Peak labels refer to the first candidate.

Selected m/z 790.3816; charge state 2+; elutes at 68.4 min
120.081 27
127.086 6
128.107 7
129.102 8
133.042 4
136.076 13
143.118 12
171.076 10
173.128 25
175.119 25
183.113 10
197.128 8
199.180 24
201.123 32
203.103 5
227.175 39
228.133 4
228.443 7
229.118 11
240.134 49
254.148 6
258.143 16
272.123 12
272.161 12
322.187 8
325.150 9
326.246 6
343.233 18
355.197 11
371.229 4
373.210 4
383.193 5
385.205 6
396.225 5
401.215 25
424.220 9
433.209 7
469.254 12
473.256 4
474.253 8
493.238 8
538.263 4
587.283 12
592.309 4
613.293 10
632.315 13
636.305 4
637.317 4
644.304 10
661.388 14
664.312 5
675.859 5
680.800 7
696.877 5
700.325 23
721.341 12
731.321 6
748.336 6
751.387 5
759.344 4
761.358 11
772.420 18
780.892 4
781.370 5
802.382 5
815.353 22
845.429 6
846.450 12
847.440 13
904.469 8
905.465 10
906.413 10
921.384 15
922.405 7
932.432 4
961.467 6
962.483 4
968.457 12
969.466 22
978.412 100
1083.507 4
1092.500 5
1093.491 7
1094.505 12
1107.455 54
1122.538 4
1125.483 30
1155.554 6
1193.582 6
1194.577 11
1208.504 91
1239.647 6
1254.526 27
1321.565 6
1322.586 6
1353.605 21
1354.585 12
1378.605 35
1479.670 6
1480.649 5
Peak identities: 120.081 is immonium F, 136.076 is immonium Y, 175.119 is y1, 199.180 is a2, 227.175 is b2, 326.246 is b3, 401.215 is y3, 613.293 is y5, 700.325 is y6, 815.353 is y7, 978.412 is y8, 1125.483 is y9, 1254.526 is y10, 1353.605 is y11
Possible sequences: {"LLVEFYDSPDPER": "99%"}
Mods: none
Chemical formula: C72H106N16O24
Calculated monoisotopic mass: 1578.7566 Da
Precursor mass error: -5.0 ppm
Intensity explained: 30%
Bonds covered: 9 of 12
Taxon: Rattus norvegicus
Measured neutral mass: 1578.749 Da
Stretches of unproven order: P9-D10, P11-E12
Probable co-eluting peptide: VTGLTEGC(+57.02)EYFFR (2+), giving 201.123 is b2, 258.143 is b3, 322.187 is y2, 371.229 is b4, 469.254 is y3, 632.315 is y4, 761.358 is y5, 1107.455 is y8, 1208.504 is y9, 1378.605 is y11

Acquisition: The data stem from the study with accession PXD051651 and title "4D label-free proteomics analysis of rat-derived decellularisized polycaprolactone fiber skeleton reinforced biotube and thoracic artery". The sample originates from Rattus norvegicus. Conditions of this sample: material: decellularized polycaprolactone fiber reinforced biotube. The protease used was trypsin. Spectra from Orbitrap Fusion, fragmentation method HCD.